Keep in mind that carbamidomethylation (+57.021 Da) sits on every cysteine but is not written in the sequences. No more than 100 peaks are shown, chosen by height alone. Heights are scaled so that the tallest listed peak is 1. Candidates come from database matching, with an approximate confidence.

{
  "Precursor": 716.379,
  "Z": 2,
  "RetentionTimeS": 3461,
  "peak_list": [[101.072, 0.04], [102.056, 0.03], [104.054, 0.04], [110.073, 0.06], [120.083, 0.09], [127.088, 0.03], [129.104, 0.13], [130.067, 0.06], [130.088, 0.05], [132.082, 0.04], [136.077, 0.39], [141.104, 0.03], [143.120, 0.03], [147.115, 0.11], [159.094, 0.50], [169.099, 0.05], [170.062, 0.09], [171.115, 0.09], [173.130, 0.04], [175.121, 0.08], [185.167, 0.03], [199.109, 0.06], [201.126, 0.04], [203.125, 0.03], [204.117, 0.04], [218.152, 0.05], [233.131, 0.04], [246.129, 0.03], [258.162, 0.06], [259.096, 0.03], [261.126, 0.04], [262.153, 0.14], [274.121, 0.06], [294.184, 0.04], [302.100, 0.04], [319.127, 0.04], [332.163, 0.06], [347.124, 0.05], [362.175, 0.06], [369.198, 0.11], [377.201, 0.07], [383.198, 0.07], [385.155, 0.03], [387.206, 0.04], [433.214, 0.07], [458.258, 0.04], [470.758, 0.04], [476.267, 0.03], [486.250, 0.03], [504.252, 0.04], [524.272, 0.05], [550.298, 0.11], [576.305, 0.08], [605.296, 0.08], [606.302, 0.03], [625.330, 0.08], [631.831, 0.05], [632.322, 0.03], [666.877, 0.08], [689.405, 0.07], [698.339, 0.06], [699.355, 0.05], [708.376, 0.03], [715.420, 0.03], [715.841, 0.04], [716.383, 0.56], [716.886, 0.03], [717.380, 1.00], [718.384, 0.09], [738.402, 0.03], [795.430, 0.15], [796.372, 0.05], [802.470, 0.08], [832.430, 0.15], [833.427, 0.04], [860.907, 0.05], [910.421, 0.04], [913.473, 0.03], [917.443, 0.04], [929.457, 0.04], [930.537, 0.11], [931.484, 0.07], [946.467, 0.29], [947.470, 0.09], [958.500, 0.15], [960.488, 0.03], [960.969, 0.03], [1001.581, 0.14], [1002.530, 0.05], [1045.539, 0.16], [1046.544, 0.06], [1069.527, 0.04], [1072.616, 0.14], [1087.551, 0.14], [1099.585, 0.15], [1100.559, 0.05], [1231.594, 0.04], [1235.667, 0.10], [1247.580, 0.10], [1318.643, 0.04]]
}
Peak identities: y1 (175.121); y2 (262.153); y5 (605.296); y7 (832.430); y8 (946.467); y9 (1045.539); y10 (1231.594); y11 (1318.643); b2 (201.126); b3 (387.206); y8-NH3 (929.457); b3-H2O (369.198); a2 (173.130); immonium E (102.056); immonium W (159.094); y5 isotope (606.302); y7 isotope (833.427); y8 isotope (947.470); y9 isotope (1046.544)
Peptide: ISWVNNLEVDSR, probability 0.99
Monoisotopic mass: 1430.7154 Da
Explained intensity: 23%
Bond coverage: 8 of 11
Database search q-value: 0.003
Taxon: Homo sapiens
Neutral mass: 1430.743 Da

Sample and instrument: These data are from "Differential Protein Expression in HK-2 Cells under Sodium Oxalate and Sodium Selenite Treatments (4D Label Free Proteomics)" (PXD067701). Biological source: Homo sapiens. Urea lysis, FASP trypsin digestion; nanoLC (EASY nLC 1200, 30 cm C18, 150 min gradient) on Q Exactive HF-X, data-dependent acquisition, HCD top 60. Conditions of this sample: strain: HK-2; material: cells. Proteolytic enzyme: trypsin. Fragmented using HCD.